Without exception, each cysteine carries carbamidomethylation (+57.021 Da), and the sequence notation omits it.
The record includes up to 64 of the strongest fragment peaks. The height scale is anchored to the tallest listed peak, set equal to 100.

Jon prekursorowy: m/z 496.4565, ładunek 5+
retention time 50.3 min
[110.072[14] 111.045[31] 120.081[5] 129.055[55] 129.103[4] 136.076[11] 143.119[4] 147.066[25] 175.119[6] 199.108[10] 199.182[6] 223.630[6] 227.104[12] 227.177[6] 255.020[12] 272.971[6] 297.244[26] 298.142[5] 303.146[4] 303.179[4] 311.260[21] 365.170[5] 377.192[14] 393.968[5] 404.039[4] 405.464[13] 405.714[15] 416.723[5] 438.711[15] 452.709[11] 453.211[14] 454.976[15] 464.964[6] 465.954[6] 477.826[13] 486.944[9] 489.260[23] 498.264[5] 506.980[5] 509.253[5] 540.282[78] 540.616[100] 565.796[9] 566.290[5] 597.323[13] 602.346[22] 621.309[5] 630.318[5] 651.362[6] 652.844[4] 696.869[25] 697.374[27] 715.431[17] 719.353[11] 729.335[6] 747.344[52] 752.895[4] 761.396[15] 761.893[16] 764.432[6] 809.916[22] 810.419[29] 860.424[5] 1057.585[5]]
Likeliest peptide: YRGPESGLPEAQHGFHLLWQR
Conf.: near certain, 99%
Modifications: none
Elemental formula: C113H164N34O30
Theoretical neutral mass: 2477.2353 Da
Matched intensity: 56%
From protein: KICSTOR complex protein kaptin (KPTN, Q9Y664)
Residues: 340-360
Protein's organism: Homo sapiens
Precursor neutral mass: 2477.246 Da
Residues the ladder does not order: Y1-G3, P4-G7, A11-Q12, H13-H16
Peak identities:
y(1) 175.119
y(2) 303.179
y(3) 489.260
y(4) 602.346
y(5) 715.431
y(9)^2 597.323
y(11)^2 696.869
y(12)^2 761.396
y(13)^2 809.916
y(13)^3 540.282
b(3) 377.192
b(7) 747.344
b(8) 860.424
y(10)-NH3^2 652.844
b(2)-NH3 303.146
b(7)-H2O 729.335
b(7)-H2O^2 365.170
a(7) 719.353
internal PEA 298.142
immonium H 110.072
immonium F 120.081
immonium Y 136.076
y(13)^3 isotope 540.616
y(11)^2 isotope 697.374
y(12)^2 isotope 761.893
y(13)^2 isotope 810.419

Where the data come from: The origin of the sample is Homo sapiens. Enzyme used for proteolysis: trypsin. The method of fragmentation was HCD.